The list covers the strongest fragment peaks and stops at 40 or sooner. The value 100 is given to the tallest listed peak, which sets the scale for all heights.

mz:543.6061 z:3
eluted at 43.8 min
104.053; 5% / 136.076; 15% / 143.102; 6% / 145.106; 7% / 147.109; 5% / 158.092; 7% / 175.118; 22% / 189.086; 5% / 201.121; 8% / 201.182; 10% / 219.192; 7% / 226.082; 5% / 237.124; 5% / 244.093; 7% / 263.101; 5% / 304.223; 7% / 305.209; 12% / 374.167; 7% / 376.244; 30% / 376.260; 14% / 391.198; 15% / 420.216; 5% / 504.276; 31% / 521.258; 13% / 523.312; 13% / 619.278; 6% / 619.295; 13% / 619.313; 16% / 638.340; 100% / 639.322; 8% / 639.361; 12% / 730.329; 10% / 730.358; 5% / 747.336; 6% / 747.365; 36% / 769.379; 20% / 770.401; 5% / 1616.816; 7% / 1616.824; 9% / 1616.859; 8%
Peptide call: [iTRAQ8plex]-AFDMIQDLSER
Estimated confidence: near certain
Modifications: an iTRAQ 8-plex tag on the N-terminus | Formula: C63[13C]7H113N18[15N]O23S | Monoisotopic mass: 1627.8183 Da | Mass error: -13.4 ppm | Intensity explained: 65% | Cleavages seen: 9 of 10 | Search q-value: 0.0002 | Order not shown by the fragments: S9-E10
Fragment assignments: immonium M = 104.05; y1-NH3 = 158.09; y1 = 175.12; LS internal = 201.12; QD internal = 244.09; FD internal = 263.10; intact tag = 305.21; y3-NH3 = 374.17; b1 = 376.24; y3 = 391.20; y4 = 504.28; b2 = 523.31; y5 = 619.31; b3 = 638.34; y6-NH3 = 730.33; y6 = 747.37; b4 = 769.38

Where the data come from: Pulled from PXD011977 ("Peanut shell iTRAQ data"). Sample species: Arachis hypogaea. Conditions of this sample: run type: fraction series; material: shell; extract: high-pH reversed-phase peptide fraction; itraq channels: mixed treatment conditions. Proteins were proteolysed with trypsin. MS instrument: TripleTOF 5600.